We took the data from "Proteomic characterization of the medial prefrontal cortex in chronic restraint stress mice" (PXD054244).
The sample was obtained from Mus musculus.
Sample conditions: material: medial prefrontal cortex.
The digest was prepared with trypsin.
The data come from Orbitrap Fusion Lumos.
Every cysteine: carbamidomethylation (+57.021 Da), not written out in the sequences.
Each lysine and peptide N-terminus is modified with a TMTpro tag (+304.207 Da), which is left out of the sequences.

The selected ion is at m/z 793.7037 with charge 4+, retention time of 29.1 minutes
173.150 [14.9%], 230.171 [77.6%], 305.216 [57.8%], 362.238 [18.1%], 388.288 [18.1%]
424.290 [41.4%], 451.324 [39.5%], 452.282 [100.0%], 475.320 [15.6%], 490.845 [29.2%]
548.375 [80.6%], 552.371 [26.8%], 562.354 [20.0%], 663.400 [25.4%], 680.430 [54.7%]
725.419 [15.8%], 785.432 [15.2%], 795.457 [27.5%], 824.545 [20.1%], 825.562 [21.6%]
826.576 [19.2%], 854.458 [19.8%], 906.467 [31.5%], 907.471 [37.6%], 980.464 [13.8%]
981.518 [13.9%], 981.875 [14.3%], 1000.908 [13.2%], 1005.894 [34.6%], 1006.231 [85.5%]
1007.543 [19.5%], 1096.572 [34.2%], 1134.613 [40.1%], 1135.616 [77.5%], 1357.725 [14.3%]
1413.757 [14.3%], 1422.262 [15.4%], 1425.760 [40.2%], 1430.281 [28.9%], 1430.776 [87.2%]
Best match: GLSYETTESPRPVGQVADKPK (confidence 0.90)
Elemental formula: C122[13C]21H234N30[15N]6O43
Theoretical neutral mass: 3170.7757 Da
Cleavages seen: 8 of 20
Species: Mus musculus
Order not fixed by the main ion series: T6-D18
Peak identities:
- y1+ +K, 451.324
- y2+ +P, 548.375
- y3++ +K, 490.845
- b1+ +G, 362.238
- b2+ +L, 475.320
- b3+ +S, 562.354
- b4+ +Y, 725.419
- b5+ +E, 854.458
- b18++, 1096.572
- cleaved tag, 305.216